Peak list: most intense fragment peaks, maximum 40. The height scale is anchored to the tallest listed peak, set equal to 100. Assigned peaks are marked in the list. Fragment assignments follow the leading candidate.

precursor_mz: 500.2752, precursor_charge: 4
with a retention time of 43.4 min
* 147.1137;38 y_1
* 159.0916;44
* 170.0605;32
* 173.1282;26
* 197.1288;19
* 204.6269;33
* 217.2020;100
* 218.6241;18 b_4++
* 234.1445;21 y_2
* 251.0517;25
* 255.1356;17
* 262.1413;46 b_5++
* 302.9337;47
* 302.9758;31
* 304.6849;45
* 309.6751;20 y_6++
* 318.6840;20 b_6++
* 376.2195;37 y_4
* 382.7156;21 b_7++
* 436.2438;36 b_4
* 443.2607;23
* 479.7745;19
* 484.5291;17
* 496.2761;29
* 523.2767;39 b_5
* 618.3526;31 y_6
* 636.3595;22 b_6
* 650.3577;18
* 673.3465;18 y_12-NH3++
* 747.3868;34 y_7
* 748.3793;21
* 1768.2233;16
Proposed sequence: ARAHSIQIM(ox)KVEEIAASK, probability 0.99
Theoretical neutral mass: 1997.0728 Da
Matched intensity: 42%
Bonds covered: 9 of 17
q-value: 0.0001
Species: Homo sapiens
Order not fixed by the main ion series: A1-H4, I8-V11, E13-I14

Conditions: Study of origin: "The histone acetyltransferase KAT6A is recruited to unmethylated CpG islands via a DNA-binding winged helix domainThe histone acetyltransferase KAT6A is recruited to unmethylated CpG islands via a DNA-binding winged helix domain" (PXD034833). The sample was obtained from Homo sapiens. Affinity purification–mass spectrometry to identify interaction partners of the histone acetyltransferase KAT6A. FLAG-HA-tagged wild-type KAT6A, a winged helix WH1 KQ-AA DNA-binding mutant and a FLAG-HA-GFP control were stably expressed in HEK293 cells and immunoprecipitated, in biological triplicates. Sample details: strain: HEK293; material: cells; extract: FLAG immunoprecipitation. Cleaved with trypsin. Note that the data were acquired on Q Exactive HF with HCD fragmentation.